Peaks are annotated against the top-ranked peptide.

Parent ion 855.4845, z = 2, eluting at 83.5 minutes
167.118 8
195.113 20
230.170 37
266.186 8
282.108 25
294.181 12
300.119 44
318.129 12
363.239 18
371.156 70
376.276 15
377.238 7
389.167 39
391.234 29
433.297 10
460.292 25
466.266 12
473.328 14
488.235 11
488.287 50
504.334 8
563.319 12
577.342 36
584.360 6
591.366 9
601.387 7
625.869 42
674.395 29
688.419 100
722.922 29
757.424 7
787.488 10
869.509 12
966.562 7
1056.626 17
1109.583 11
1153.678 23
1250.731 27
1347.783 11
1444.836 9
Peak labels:
mz,ion
376.276,y1
473.328,y2
601.387,y3
377.238,b1
1109.583,b8
584.360,y3-NH3
563.319,b3-H2O
230.170,whole tag
Peptide: [TMT6plex]-FFGNLSVDQPK[TMT6plex] 0.90
Monoisotopic mass: 1708.9554 Da
Error: -0.6 ppm
Matched intensity: 12%
Cleavages seen: 4 of 10
From protein: PTB domain-containing adapter protein ced-6 (ced-6, Q7JUY7)
Position in protein: 93-103
Precursor neutral mass: 1708.954 Da
Stretches of unproven order: F2-D8

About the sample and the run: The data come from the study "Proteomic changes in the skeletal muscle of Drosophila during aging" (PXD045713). The biological material was derived from Drosophila melanogaster. The sample was digested using trypsin. MS/MS on Orbitrap Fusion, fragmentation by HCD.